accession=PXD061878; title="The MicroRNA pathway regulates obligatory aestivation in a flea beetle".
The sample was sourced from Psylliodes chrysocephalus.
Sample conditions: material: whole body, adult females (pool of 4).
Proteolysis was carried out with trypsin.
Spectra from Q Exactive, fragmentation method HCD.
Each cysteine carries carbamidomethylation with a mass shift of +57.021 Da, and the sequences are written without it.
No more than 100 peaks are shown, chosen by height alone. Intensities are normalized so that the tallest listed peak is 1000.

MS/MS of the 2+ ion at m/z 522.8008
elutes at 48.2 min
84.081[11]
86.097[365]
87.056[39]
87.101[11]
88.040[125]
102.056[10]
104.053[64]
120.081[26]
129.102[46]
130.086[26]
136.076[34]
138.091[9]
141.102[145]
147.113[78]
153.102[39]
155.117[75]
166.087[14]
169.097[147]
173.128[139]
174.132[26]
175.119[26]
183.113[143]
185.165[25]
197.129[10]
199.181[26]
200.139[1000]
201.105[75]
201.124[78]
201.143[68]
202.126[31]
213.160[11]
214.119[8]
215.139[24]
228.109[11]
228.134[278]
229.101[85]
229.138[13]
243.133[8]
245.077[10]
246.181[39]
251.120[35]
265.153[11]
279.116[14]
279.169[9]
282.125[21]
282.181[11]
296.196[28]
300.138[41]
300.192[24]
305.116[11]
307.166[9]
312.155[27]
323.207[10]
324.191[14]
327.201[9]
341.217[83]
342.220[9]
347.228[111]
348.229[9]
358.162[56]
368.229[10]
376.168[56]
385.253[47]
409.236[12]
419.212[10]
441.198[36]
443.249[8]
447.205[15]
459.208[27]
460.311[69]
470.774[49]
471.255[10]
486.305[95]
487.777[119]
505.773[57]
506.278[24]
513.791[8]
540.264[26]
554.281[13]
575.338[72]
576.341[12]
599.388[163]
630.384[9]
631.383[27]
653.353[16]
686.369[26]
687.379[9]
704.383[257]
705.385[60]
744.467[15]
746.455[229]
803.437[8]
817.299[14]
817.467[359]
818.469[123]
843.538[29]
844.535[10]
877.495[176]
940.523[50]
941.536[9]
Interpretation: NLLEDITVK
Confidence: confident, 99%
Next best: none in contention
Mods: none | Molecular formula: C46H81N11O16 | Error: +0.7 ppm | Species: Psylliodes chrysocephalus
Marked peaks: 84.08 is imm. K-17, 86.10 is imm. L/I, 87.06 is a1, 87.10 is imm. L/I iso1, 88.04 is imm. D, 102.06 is imm. E, 129.10 is y1-18, 130.09 is y1-17, 147.11 is y1, 173.13 is internal TV-28, 174.13 is internal TV-28 iso1, 183.11 is internal TV-18, 197.13 is internal IT-18, 200.14 is a2, 201.12 is internal TV, 201.14 is a2 iso1, 215.14 is internal IT, 228.13 is b2, 229.14 is b2 iso1, 243.13 is internal LE, 245.08 is internal ED, 246.18 is y2, 279.17 is y5-18^2+, 323.21 is b3-18, 324.19 is b3-17, 341.22 is b3, 342.22 is b3 iso1, 347.23 is y3, 348.23 is y3 iso1, 358.16 is internal LED, 409.24 is y7^2+, 459.21 is internal EDIT, 460.31 is y4, 513.79 is prec-18^2+, 575.34 is y5, 576.34 is y5 iso1, 686.37 is y6-18, 687.38 is y6-18 iso1, 704.38 is y6, 705.39 is y6 iso1, 817.47 is y7, 818.47 is y7 iso1